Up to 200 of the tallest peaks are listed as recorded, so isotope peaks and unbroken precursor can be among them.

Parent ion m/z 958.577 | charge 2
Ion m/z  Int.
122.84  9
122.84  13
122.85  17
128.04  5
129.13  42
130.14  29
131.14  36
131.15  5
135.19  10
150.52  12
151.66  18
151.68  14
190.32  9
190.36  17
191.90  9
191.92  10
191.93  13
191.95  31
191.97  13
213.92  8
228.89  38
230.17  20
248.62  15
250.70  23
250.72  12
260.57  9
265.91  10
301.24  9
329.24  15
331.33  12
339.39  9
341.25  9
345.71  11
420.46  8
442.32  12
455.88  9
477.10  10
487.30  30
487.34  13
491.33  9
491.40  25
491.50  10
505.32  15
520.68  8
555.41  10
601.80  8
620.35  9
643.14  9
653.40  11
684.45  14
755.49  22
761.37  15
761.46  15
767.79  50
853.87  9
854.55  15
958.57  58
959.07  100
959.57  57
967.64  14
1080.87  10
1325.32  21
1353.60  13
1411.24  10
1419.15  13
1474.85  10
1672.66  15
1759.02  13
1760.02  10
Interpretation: [TMT6plex]-VIIEAVLLTDDEK[TMT6plex]
Confidence: very high, 99%
Could also be: none close
PTMs: a TMT 6/10/11-plex tag on the N-terminus and a TMT 6/10/11-plex tag on K13
Share of listed intensity explained: 40%
Backbone bonds with an ion: 9 of 12
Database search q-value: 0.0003
Measured neutral mass: 1915.139 Da
Residues whose order the peaks leave open: L8-D10, E12-K13
Fragment assignments:
* 959.07 = parent++ 13C
* 958.57 = parent++
* 959.57 = parent++ 13C2
* 129.13 = reporter ion
* 131.14 = reporter ion
* 130.14 = reporter ion
* 755.49 = b5
* 230.17 = cleaved tag
* 854.55 = b6
* 505.32 = y2
* 329.24 = b1
* 684.45 = b4
* 967.64 = b7
* 442.32 = b2
* 555.41 = b3
* 301.24 = a1
* 620.35 = y3
* 131.15 = reporter ion

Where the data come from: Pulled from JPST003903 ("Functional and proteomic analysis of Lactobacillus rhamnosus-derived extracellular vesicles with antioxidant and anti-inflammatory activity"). The specimen is from Lacticaseibacillus rhamnosus. Conditions of this sample: strain: BS-Pro-8 (KCTC 15876BP); material: bacterial vesicles (extracellular vesicles and cell-derived vesicles, pooled); method: TMT 6-plex, nano-LC C18, Orbitrap Exploris 480; tmt channels: extracellular vesicles and cell-derived vesicles. The enzyme used for digestion was trypsin. Fragmentation: HCD.